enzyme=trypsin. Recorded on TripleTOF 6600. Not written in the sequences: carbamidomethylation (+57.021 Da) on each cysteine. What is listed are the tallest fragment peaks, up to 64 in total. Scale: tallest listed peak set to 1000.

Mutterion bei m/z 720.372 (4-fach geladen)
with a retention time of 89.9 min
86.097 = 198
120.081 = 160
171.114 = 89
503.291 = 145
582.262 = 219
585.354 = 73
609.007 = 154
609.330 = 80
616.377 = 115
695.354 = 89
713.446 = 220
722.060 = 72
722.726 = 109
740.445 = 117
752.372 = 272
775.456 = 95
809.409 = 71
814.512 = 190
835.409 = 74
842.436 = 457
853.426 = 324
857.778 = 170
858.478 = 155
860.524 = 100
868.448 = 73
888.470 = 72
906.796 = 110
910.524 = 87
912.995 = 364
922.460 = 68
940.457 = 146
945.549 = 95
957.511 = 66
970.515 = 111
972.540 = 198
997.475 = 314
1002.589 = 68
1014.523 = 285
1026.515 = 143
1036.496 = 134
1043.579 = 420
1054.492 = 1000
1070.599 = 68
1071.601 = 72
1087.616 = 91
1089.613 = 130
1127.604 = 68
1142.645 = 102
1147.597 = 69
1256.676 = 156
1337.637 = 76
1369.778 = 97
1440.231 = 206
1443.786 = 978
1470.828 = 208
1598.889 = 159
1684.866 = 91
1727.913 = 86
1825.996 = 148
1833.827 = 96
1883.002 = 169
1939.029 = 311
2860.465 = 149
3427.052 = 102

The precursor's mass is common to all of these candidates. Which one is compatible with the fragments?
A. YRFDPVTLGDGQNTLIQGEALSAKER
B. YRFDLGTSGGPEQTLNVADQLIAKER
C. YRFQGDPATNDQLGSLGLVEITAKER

Choice B, YRFDLGTSGGPEQTLNVADQLIAKER.

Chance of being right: 99%
Assignments: {"b10": 1054.492, "y9": 1043.579, "y16^2+": 912.995, "b7": 853.426, "b9": 997.475, "y18": 1939.029, "b6": 752.372, "b4": 582.262, "y13": 1470.828, "immonium L/I": 86.097, "y8": 972.540, "immonium F": 120.081, "y14": 1598.889, "y11": 1256.676, "y16^3+": 609.007, "b8": 940.457, "y4": 503.291, "b10-H2O": 1036.496, "y5": 616.377, "y10": 1142.645, "y12": 1369.778, "b5": 695.354, "int. LG": 171.114, "y15": 1727.913, "b7-H2O": 835.409, "b8-H2O": 922.460}